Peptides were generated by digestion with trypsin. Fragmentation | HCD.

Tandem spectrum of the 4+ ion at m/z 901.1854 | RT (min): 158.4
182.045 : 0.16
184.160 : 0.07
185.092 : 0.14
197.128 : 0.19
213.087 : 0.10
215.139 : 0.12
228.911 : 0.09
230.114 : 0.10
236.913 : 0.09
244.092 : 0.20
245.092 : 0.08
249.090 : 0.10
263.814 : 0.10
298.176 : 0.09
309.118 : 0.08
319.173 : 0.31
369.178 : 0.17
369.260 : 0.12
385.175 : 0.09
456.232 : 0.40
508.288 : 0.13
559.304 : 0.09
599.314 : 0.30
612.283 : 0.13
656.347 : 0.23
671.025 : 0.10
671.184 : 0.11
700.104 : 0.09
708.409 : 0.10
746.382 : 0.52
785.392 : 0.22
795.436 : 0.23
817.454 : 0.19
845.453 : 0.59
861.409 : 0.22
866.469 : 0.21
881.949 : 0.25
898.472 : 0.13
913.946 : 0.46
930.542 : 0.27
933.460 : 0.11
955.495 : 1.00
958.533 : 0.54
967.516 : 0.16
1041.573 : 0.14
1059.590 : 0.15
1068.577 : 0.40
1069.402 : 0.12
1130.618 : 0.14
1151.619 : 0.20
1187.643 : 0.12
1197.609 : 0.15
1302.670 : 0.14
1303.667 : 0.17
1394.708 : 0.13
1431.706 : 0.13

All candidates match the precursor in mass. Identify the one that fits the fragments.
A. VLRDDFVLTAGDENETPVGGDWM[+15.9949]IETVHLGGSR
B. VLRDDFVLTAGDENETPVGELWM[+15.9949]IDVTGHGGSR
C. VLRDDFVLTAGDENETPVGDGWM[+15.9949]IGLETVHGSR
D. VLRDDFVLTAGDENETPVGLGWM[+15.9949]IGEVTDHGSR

VLRDDFVLTAGDENETPVGDGWM[+15.9949]IGLETVHGSR, listed as C. How many b and y ions match? 14 for A, 12 for B, 18 for C and 13 for D.

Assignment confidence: 0.99
Annotation: int(PV) (197.13), int(LT) (215.14), int(TAG) (230.11), int(EN) (244.09), int(TPV) (298.18), y3 (319.17), int(PVGD) (369.18), b3 (369.26), y4 (456.23), b5 (599.31), y6 (656.35), b6 (746.38), y7 (785.39), a7 (817.45), b7 (845.45), y17-CH4SO^2 (881.95), y8 (898.47), y17^2 (913.95), a8 (930.54), y9 (955.50), b8 (958.53), b9-H2O (1041.57), b9 (1059.59), y10 (1068.58), b10 (1130.62), y11-CH4SO (1151.62), b11 (1187.64), y11-H2O (1197.61), b12 (1302.67), b12 13C (1303.67), y13-CH4SO (1394.71), b13 (1431.71)